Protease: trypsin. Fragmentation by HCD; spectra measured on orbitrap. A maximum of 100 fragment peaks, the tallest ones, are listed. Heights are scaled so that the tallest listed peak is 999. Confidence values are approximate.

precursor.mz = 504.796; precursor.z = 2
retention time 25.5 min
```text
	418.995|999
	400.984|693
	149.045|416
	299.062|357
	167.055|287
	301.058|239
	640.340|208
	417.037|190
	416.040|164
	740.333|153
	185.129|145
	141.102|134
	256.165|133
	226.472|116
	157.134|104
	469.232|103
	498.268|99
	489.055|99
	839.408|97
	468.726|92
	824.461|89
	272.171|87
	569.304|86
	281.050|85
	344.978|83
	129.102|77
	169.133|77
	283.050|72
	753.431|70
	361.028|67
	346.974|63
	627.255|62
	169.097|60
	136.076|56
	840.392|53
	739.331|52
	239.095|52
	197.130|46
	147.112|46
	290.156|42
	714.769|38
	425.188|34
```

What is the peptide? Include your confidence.
LAALAAPEPR
Probability correct: 0.99

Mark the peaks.
a2 157.134
b2 185.129
b3 256.165
y2 272.171
y4 498.268
y5 569.304
y6 640.340
y7 753.431
y8 824.461

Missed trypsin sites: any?
It has none.